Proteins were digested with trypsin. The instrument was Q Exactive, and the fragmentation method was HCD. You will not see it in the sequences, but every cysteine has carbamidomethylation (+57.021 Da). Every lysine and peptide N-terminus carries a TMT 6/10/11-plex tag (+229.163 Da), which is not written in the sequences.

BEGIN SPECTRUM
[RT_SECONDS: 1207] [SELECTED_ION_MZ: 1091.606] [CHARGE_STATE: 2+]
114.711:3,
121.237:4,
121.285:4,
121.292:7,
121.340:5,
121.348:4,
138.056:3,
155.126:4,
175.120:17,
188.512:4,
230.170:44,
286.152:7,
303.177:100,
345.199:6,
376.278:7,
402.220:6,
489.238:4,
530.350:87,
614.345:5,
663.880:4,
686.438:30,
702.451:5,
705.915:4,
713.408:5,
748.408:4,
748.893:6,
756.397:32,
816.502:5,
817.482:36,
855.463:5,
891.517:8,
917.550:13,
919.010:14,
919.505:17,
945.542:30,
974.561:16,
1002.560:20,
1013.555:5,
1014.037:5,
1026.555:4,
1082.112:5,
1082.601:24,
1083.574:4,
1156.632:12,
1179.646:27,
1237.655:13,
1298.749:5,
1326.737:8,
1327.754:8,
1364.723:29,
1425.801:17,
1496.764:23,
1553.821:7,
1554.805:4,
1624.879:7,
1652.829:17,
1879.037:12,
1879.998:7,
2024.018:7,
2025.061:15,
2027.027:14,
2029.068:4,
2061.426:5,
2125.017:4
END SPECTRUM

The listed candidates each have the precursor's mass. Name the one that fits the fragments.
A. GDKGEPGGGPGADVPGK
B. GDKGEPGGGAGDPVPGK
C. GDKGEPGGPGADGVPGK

C, peptide GDKGEPGGPGADGVPGK.

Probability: 90%
Ion assignments: {"230.170": "whole tag", "376.278": "y_1", "402.220": "b_2", "530.350": "y_3", "686.438": "y_5", "748.893": "b_12^2+", "816.502": "b_4", "855.463": "y_7-NH3", "917.550": "a_5", "945.542": "b_5", "1082.601": "p-H2O^2+", "1156.632": "b_8", "1237.655": "y_12", "1364.723": "b_11-NH3", "1496.764": "b_12", "1553.821": "b_13"}
Probably mixed in: DKDGQPQVVPVAADQR/2 at m/z 1091.10, with y_1 175.120, y_2 303.177, b_2 702.451, y_7 756.397, b_3 817.482, b_5 1002.560, y_11 1179.646, b_8 1326.737, b_14 1879.037